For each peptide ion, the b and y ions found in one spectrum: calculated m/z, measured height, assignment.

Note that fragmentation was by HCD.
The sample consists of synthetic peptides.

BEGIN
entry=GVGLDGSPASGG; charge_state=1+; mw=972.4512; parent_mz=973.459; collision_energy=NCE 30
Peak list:
157.10 (3) "b2"
214.12 (13) "b3"
388.18 (30) "y5"
442.23 (7) "b5"
475.21 (100) "y6"
499.25 (6) "b6"
532.24 (97) "y7"
647.26 (16) "y8"
754.37 (18) "b9"
760.35 (8) "y9"
817.37 (19) "y10"
END

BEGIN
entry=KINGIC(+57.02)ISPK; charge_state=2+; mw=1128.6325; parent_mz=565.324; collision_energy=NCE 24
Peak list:
147.11 (7) "y1"
242.19 (16) "b2"
244.17 (49) "y2"
331.20 (20) "y3"
356.23 (5) "b3"
413.25 (1) "b4"
443.74 (4) "b8(2+)"
444.28 (3) "y4"
492.27 (1) "b9(2+)"
501.28 (3) "y9(2+)"
526.33 (7) "b5"
604.31 (17) "y5"
686.37 (3) "b6"
717.40 (5) "y6"
774.42 (20) "y7"
799.45 (10) "b7"
886.48 (34) "b8"
888.46 (100) "y8"
983.53 (2) "b9"
1001.54 (58) "y9"
END

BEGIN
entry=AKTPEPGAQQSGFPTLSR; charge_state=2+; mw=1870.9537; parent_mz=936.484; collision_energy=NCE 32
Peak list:
175.12 (9) "y1"
200.14 (24) "b2"
262.15 (6) "y2"
301.19 (17) "b3"
375.24 (3) "y3"
476.28 (2) "y4"
527.28 (7) "b5"
573.34 (28) "y5"
673.35 (100) "y13(2+)"
720.40 (4) "y6"
737.87 (2) "y14(2+)"
752.39 (1) "b8"
777.43 (13) "y7"
786.39 (27) "y15(2+)"
836.92 (18) "y16(2+)"
864.46 (15) "y8"
900.97 (2) "y17(2+)"
992.52 (16) "y9"
1008.51 (2) "b10"
1120.57 (11) "y10"
1191.61 (4) "y11"
1248.63 (7) "y12"
1299.63 (2) "b13"
1345.69 (67) "y13"
1474.73 (3) "y14"
1571.78 (31) "y15"
1672.83 (3) "y16"
END

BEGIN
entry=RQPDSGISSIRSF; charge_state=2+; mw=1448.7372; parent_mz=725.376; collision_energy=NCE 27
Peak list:
166.09 (4) "y1"
253.12 (9) "y2"
285.17 (14) "b2"
497.25 (100) "b4"
599.32 (47) "b11(2+)"
641.30 (5) "b6"
642.84 (29) "b12(2+)"
696.37 (6) "y6"
841.42 (6) "b8"
928.45 (6) "b9"
953.51 (84) "y9"
1041.53 (8) "b10"
1165.58 (18) "y11"
1293.64 (21) "y12"
END

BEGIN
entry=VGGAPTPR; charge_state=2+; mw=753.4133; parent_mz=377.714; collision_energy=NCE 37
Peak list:
157.10 (42) "b2"
175.12 (22) "y1"
214.12 (64) "b3"
235.64 (18) "y4(2+)"
272.17 (34) "y2"
373.22 (11) "y3"
470.27 (78) "y4"
541.31 (7) "y5"
598.33 (32) "y6"
655.35 (100) "y7"
END

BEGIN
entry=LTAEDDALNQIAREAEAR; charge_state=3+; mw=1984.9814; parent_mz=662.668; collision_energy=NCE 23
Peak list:
215.14 (25) "b2"
246.16 (3) "y2"
401.71 (1) "y7(2+)"
415.22 (3) "b4"
530.25 (2) "b5"
579.30 (6) "y10(2+)"
635.85 (6) "y11(2+)"
671.37 (7) "y12(2+)"
728.88 (10) "y13(2+)"
786.39 (28) "y14(2+)"
850.91 (27) "y15(2+)"
886.43 (100) "y16(2+)"
936.96 (21) "y17(2+)"
END

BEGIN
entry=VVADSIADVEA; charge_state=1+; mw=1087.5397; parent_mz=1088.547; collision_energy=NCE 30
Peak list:
199.14 (82) "b2"
219.10 (5) "y2"
270.18 (33) "b3"
385.21 (97) "b4"
472.24 (91) "b5"
585.32 (70) "b6"
656.36 (22) "b7"
771.39 (100) "b8"
870.46 (15) "b9"
END

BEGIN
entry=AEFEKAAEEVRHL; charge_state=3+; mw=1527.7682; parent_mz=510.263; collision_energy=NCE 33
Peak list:
132.10 (31) "y1"
201.09 (16) "b2"
262.67 (34) "y4(2+)"
269.16 (26) "y2"
348.16 (25) "b3"
425.26 (44) "y3"
427.23 (9) "y7(2+)"
462.75 (31) "y8(2+)"
477.20 (11) "b4"
524.33 (77) "y4"
526.80 (98) "y9(2+)"
591.32 (87) "y10(2+)"
630.81 (13) "b11(2+)"
653.37 (58) "y5"
664.85 (99) "y11(2+)"
676.33 (33) "b6"
699.34 (21) "b12(2+)"
747.37 (17) "b7"
782.42 (66) "y6"
853.45 (88) "y7"
924.49 (100) "y8"
1052.58 (16) "y9"
END

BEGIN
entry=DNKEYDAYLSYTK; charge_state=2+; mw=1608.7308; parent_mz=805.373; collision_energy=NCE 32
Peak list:
147.11 (26) "y1"
230.08 (15) "b2"
248.16 (53) "y2"
358.17 (17) "b3"
383.16 (3) "b6(2+)"
411.22 (37) "y3"
487.21 (51) "b4"
498.26 (75) "y4"
500.21 (2) "b8(2+)"
600.26 (1) "b10(2+)"
611.34 (37) "y5"
650.28 (15) "b5"
690.84 (36) "y11(2+)"
747.86 (16) "y12(2+)"
765.30 (10) "b6"
774.40 (27) "y6"
836.34 (8) "b7"
845.44 (41) "y7"
960.47 (50) "y8"
999.41 (10) "b8"
1112.49 (3) "b9"
1123.53 (100) "y9"
1199.52 (4) "b10"
1252.57 (75) "y10"
1362.58 (2) "b11"
1380.67 (9) "y11"
END

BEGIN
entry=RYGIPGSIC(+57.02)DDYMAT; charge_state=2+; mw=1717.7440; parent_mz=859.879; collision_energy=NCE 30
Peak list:
120.07 (7) "y1"
191.10 (12) "y2"
320.17 (3) "b2"
322.14 (3) "y3"
377.19 (5) "b3"
422.74 (1) "b8(2+)"
490.28 (100) "b4"
502.75 (3) "b9(2+)"
587.33 (3) "b5"
617.78 (6) "b11(2+)"
644.35 (3) "b6"
699.31 (23) "b12(2+)"
731.38 (8) "b7"
764.83 (8) "b13(2+)"
800.35 (4) "b14(2+)"
844.47 (20) "b8"
1004.50 (6) "b9"
1119.53 (7) "b10"
1229.48 (10) "y11"
1234.55 (58) "b11"
1397.62 (32) "b12"
1528.66 (10) "b13"
END

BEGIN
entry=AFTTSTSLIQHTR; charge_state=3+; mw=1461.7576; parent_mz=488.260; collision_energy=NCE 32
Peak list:
175.12 (9) "y1"
207.12 (4) "y3(2+)"
219.11 (46) "b2"
271.15 (3) "y4(2+)"
276.17 (21) "y2"
320.16 (8) "b3"
327.69 (7) "y5(2+)"
384.23 (7) "y6(2+)"
413.23 (54) "y3"
427.75 (16) "y7(2+)"
478.27 (21) "y8(2+)"
521.79 (41) "y9(2+)"
541.28 (100) "y4"
572.31 (30) "y10(2+)"
609.29 (3) "b6"
622.83 (34) "y11(2+)"
654.37 (73) "y5"
696.37 (2) "y12(2+)"
767.45 (35) "y6"
854.48 (54) "y7"
955.53 (24) "y8"
1042.56 (48) "y9"
1143.61 (5) "y10"
END